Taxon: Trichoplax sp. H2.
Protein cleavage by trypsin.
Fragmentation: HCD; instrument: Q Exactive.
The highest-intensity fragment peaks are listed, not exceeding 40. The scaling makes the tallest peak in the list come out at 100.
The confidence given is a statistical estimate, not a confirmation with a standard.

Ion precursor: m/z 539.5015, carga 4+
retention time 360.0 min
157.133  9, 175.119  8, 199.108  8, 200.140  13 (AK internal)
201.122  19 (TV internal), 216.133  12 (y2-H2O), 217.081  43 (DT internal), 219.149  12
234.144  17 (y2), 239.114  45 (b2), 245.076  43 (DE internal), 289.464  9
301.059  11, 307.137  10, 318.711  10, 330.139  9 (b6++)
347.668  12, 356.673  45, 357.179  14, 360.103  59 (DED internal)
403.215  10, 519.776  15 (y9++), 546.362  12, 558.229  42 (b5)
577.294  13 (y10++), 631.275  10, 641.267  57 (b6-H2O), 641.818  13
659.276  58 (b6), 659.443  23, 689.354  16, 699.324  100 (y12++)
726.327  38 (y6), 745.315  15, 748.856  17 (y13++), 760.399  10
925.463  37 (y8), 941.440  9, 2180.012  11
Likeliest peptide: HTFGDTVDEDIAKSEEFSK
Reliability: 99%
Mods: none; Formula: C93H139N23O36; Theoretical neutral mass: 2153.9753 Da; Mass error: +0.7 ppm; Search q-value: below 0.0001; Observed mass: 2153.977 Da; Order not fixed by the main ion series: H1-T2, F3-D5, D8-E9, A12-K13, S14-F17, S18-K19